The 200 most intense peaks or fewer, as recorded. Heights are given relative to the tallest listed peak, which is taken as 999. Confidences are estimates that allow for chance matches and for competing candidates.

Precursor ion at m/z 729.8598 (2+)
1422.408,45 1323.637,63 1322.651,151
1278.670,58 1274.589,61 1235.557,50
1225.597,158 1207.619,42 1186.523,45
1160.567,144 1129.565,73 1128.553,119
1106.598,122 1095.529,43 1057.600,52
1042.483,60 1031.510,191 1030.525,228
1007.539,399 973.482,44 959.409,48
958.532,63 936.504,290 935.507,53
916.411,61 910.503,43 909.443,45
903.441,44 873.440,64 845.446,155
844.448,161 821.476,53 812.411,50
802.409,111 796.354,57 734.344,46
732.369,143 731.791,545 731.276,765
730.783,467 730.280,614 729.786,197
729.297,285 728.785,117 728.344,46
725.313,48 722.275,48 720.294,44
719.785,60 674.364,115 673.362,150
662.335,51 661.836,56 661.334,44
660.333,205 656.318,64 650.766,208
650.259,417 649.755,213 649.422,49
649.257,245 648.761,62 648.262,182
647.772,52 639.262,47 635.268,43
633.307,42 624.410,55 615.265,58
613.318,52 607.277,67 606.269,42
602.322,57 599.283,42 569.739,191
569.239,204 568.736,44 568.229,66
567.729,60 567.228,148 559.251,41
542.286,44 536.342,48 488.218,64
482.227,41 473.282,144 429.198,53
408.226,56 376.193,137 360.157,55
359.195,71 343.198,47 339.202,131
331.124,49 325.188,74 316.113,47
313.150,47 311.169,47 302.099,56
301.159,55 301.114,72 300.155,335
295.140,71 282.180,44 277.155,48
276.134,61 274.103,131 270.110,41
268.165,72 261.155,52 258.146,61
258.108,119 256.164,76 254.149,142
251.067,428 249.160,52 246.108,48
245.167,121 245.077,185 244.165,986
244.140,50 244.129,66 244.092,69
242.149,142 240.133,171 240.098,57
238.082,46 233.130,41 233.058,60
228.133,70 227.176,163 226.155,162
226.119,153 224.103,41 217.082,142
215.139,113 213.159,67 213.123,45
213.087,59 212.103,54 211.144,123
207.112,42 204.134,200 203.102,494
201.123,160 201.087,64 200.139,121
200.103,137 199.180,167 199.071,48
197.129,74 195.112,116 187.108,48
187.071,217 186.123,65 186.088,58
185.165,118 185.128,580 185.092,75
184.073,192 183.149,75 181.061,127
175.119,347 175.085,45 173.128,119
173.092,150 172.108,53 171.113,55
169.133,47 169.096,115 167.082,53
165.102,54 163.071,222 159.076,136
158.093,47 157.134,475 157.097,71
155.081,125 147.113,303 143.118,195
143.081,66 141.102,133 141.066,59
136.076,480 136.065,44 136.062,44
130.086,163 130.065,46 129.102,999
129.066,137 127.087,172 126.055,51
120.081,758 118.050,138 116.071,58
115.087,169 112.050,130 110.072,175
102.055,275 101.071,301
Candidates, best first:
1. LADEGELAGLMDPK (prob. 0.99)
Mods: none
Chemical formula: C62H103N15O23S
Calculated mass: 1457.7072 Da
Precursor error: -1.5 ppm
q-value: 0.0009
From protein: Glycine cleavage system H protein (D9Q98_002090, A0A9D4Z0K7)
Protein positions: 135-148
Taxon: Chlorella vulgaris
Measured neutral mass: 1457.705 Da
Order taken from the database: L1-A2, G5-E6, L7-A8, G9-M11
Annotated peaks:
102.055  E immonium
129.102  y1-H2O
130.086  y1-NH3
147.113  y1
157.134  a2
185.128  b2
226.155  y2-H2O
244.165  y2
245.167  y2 isotope
300.155  b3
301.159  b3 isotope
359.195  y3
429.198  b4
615.265  b6
660.333  y6
661.334  y6 isotope
1030.525  y10
1274.589  y12

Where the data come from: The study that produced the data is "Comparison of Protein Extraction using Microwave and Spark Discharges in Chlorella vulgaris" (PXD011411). The biological material was derived from Chlorella vulgaris. Pellets bead-homogenised in TRIS/NaCl/TCEP buffer with CHAPS rinse; acetone precipitation, TCEP reduction, iodoacetamide alkylation, trypsin digestion, C18 stage-tip desalting; nano-LC reversed-phase C18 245 min gradient on Q Exactive, DDA Top10 HCD, label-free. Recorded for this sample: material: whole cells; treatment: spark discharge; extract: pellet; time: directly processed. Digestion was done with trypsin. Recorded with HCD fragmentation (instrument: Q Exactive).